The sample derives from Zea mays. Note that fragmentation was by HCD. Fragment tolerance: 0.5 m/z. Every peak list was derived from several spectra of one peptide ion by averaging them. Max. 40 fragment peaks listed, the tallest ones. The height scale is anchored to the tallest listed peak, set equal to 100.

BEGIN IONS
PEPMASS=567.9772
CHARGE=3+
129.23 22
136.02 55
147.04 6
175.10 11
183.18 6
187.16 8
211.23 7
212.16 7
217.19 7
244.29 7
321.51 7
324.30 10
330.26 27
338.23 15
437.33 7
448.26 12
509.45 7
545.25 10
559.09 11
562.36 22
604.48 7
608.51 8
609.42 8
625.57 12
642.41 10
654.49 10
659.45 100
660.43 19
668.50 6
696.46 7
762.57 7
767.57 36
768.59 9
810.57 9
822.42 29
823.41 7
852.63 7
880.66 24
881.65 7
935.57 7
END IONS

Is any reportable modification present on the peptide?
No, none.

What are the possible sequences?
VTDKPILIYPNSGER
ID confidence: 99%

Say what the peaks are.
136.02 -> imm. Y; 175.10 -> y1; 183.18 -> b2-H2O; 330.26 -> y6^2+; 448.26 -> y4; 545.25 -> y5-NH3; 562.36 -> y5; 642.41 -> y6-NH3; 654.49 -> b6; 659.45 -> y6; 660.43 -> y6 M+1; 767.57 -> b7; 768.59 -> b7 M+1; 822.42 -> y7; 823.41 -> y7 M+1; 880.66 -> b8; 881.65 -> b8 M+1; 935.57 -> y8

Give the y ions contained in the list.
y1, y4, y5, y6, y7 and y8.